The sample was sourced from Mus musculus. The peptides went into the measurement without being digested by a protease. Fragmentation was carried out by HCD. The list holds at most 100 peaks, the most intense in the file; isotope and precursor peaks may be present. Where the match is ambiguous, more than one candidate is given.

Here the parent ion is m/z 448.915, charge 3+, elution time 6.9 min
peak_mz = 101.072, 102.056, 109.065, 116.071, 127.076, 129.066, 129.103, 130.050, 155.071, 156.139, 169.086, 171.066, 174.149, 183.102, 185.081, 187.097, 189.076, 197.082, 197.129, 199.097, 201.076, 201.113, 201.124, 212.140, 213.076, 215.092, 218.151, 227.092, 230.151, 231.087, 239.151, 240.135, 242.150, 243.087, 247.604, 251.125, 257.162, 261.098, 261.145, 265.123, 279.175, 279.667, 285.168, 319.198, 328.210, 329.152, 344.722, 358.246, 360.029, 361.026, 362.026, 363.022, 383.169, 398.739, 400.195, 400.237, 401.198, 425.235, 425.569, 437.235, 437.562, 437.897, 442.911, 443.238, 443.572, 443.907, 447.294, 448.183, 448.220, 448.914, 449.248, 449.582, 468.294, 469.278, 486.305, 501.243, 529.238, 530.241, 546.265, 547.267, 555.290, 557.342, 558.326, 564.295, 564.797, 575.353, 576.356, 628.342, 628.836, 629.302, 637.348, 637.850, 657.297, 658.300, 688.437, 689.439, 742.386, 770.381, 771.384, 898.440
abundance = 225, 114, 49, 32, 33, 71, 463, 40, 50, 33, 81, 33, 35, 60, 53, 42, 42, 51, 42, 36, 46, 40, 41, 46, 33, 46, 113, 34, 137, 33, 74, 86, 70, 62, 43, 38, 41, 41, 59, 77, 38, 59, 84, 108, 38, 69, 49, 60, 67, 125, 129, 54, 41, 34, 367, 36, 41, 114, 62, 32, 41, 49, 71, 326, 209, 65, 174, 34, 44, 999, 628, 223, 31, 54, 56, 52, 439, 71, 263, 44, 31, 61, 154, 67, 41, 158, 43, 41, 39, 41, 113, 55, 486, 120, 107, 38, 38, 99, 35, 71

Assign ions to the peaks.
y2 218.151 | y3 319.198 | y4 447.294 | y5 575.353 | y6 688.437 | y6 2+ 344.722 | b2 285.168 | b3 400.195 | b4 529.238 | b4 2+ 265.123 | b5 657.297 | b5 2+ 329.152 | b6 770.381 | b7 898.440 | b9 2+ 564.295 | b10 2+ 628.342 | y2-NH3 201.124 | y5-H2O 557.342 | y5-NH3 558.326 | y5-H2O 2+ 279.175 | y5-NH3 2+ 279.667 | y7-NH3 2+ 400.237 | b3-NH3 383.169 | b9-H2O 2+ 555.290 | a4 501.243 | a5 629.302 | a6 742.386 | precursor-H2O 3+ 442.911 | precursor-NH3 3+ 443.238 | precursor 3+ 448.914 | KT-H2O internal 212.140 | KT internal 230.151 | QL internal 242.150 | QK internal 257.162 | KTK internal 358.246 | QKTK internal 486.305 | Imm-Q 101.072 | Imm-E 102.056 | b3 M+1 401.198 | precursor-NH3 3+ M+1 443.572 | precursor-NH3 3+ M+2 443.907 | precursor 3+ M+1 449.248 | precursor 3+ M+2 449.582 | b4 M+1 530.241 | b9 2+ M+1 564.797 | y5 M+1 576.356 | b5 M+1 658.300 | y6 M+1 689.439 | b6 M+1 771.384

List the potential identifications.
RQDEQLQKTKA
Confidence in the match: 0.99
Not ruled out: none

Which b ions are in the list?
b2, b3, b4, b5, b6, b7, b9 and b10.

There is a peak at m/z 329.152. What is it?
The peak at m/z 329.152 comes from b5 2+, that is, the first 5 residues (RQDEQ), charge 2+.

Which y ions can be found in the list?
y2, y3, y4, y5 and y6.